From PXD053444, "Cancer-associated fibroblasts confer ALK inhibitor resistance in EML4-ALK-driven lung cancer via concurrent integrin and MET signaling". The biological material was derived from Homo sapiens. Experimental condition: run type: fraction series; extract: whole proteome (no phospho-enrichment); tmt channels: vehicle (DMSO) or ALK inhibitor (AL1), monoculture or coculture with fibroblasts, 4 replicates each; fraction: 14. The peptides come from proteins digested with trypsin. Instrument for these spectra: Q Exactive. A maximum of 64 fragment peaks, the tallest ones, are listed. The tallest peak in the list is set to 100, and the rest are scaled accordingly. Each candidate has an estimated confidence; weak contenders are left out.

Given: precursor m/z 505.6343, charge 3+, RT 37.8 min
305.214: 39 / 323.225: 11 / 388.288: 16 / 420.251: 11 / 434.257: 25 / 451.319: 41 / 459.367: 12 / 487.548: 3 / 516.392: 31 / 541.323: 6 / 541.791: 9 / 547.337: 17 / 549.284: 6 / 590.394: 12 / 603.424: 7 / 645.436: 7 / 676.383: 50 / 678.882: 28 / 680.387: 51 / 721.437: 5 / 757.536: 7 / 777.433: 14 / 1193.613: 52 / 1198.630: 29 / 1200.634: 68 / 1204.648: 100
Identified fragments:
ion	m/z
cleaved tag	305.214
y4²⁺	420.251
b1	434.257
y1	451.319
y6²⁺	541.323
b2	547.337
y2-NH3	590.394
b3	676.383
y3-NH3	721.437
b4	777.433
Hits:
- [TMTpro]-ELETMRK[TMTpro] - 98%
Modifications: a TMTpro tag on the N-terminus and a TMTpro tag on K7; Elemental formula: C53[13C]14H117N13[15N]4O19S; Calculated monoisotopic mass: 1513.8783 Da; Mass error: +1.8 ppm; Explained intensity: 34%; Bond coverage: 5 of 6; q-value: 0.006; Species: Homo sapiens; Measured neutral mass: 1513.881 Da; Order not fixed by the main ion series: M5-R6